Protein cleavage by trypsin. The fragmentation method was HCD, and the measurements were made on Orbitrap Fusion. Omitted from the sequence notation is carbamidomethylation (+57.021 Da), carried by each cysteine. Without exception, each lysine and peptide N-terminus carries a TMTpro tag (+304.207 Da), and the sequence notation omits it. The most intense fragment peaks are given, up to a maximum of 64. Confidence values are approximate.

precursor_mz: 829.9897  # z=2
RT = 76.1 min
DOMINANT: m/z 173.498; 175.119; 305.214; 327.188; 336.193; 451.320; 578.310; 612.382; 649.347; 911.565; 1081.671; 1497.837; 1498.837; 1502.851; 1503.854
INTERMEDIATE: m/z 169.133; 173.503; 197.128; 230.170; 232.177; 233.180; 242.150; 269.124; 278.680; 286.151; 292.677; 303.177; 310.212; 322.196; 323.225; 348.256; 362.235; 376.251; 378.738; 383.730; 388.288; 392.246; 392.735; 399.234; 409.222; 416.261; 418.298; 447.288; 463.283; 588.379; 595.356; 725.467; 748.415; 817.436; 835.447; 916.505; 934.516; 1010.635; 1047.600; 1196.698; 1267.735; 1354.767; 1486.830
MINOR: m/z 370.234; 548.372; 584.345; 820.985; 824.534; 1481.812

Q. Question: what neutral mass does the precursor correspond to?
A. 1657.965 Da = 2 × (m/z − 1.00728).

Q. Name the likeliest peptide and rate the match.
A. SADAVSVIPVLQR (0.99)

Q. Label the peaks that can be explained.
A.
175.119	y1 +R
303.177	y2 +Q
416.261	y3 +L
612.382	y5 +PV
725.467	y6 +I
824.534	y7 +V
911.565	y8 +S
1010.635	y9 +V
1081.671	y10 +A
1196.698	y11 +D
1267.735	y12 +A
392.246	b1 +S
463.283	b2 +A
578.310	b3 +D
649.347	b4 +A
748.415	b5 +V
835.447	b6 +S
934.516	b7 +V
1047.600	b8 +I
286.151	y2-17
399.234	y3-17
595.356	y5-17
817.436	b6-18
916.505	b7-18
820.985	parent-18(2+)
169.133	internal PV-28
197.128	internal PV
242.150	internal LQ
310.212	internal VIP
305.214	whole tag